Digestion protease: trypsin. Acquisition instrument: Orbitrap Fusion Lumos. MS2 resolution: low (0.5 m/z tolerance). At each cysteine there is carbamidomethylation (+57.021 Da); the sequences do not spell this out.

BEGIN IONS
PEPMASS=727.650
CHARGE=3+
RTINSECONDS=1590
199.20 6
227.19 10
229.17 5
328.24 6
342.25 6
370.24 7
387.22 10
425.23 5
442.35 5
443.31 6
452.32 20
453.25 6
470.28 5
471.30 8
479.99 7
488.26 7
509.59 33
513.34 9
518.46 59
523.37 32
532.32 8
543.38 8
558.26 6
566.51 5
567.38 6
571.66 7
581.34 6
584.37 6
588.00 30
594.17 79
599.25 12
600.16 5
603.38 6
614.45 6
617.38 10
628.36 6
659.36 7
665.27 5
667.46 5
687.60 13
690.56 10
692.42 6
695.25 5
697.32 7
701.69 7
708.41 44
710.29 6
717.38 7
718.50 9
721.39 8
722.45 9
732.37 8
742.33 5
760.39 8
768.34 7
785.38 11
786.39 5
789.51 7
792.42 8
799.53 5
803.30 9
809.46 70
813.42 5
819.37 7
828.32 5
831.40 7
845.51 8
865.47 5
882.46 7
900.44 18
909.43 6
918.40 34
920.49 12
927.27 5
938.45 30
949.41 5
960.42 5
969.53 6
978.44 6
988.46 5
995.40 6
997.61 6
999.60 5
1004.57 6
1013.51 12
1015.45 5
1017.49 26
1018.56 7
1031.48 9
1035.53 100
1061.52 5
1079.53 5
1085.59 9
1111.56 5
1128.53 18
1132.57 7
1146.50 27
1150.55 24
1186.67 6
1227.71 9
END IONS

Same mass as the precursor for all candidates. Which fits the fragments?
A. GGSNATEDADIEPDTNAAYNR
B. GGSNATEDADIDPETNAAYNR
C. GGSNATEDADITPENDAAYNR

B (GGSNATEDADIDPETNAAYNR). Matching b and y ions: 13 for A, 17 for B and 12 for C.

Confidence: high, 99%
What each peak is: 452.32: y_3 | 523.37: y_4 | 594.17: y_5 | 708.41: y_6 | 809.46: y_7 | 938.45: y_8 | 1035.53: y_9 | 518.46: y_9(2+) | 1150.55: y_10 | 387.22: b_5 | 488.26: b_6 | 617.38: b_7 | 732.37: b_8 | 803.30: b_9 | 918.40: b_10 | 1031.48: b_11 | 1146.50: b_12 | 792.42: y_7-NH3 | 920.49: y_8-H2O | 1017.49: y_9-H2O | 370.24: b_5-NH3 | 599.25: b_7-H2O | 900.44: b_10-H2O | 1013.51: b_11-H2O | 1128.53: b_12-H2O | 785.38: b_9-H2O or b_16-H2O(2+) | 453.25: y_3 iso1 | 600.16: b_7-H2O iso1